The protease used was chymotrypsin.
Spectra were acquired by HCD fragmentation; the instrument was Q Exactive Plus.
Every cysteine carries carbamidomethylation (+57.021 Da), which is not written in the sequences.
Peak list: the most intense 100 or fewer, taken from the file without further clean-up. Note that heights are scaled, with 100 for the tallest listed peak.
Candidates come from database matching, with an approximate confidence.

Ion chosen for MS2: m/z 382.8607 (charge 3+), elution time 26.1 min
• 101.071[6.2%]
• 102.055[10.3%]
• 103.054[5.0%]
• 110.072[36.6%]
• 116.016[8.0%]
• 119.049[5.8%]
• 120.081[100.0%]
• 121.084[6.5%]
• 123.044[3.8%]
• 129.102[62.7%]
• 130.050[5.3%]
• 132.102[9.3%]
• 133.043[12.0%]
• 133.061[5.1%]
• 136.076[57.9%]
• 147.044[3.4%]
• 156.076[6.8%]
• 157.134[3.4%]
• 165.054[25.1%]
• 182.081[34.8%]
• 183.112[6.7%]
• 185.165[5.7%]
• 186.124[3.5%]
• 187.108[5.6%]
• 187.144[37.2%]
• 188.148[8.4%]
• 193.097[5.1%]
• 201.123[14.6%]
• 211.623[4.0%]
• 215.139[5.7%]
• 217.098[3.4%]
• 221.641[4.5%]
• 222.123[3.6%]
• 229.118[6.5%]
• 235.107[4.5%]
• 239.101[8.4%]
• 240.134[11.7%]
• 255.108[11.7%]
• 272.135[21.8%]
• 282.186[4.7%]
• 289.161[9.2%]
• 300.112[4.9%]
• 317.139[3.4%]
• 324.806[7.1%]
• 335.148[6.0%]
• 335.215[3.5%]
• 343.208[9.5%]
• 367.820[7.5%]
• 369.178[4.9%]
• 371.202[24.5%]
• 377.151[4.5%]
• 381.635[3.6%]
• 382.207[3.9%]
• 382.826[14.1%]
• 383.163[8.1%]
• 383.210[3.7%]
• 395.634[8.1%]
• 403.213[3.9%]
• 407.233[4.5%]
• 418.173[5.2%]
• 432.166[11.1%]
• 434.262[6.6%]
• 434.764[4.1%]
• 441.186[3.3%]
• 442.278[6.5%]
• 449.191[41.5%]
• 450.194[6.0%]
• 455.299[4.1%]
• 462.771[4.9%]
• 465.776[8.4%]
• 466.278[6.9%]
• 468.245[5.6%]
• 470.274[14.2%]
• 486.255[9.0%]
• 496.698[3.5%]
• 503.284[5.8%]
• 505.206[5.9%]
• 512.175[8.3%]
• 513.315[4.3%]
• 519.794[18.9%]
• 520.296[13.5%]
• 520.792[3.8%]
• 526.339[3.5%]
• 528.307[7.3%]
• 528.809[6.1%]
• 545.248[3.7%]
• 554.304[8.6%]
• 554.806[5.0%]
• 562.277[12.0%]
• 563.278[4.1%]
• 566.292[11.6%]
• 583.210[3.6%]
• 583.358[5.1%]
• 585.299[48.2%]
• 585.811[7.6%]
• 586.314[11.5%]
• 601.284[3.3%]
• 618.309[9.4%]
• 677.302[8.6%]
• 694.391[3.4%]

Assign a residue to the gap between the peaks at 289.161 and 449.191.
They sit 160.030 apart, and that matches cysteine (C) with carbamidomethylation (residue mass 160.031).

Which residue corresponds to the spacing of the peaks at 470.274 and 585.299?
It works out to 115.025, which fits aspartate (D) (residue mass 115.027).

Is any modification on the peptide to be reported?
No reportable modification.

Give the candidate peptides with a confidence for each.
DRVVDLCRN
Assignment confidence: 99%

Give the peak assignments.
y1 133.061
y2 289.161
y3 449.191
y4 562.277
y5 677.302
b2 272.135
b3 371.202
b4 470.274
b5 585.299
y3-NH3 432.166
y4-NH3 545.248
b2-NH3 255.108
a3 343.208
a4 442.278
imm C(cam) 133.043
y3 iso1 450.194
y4 iso1 563.278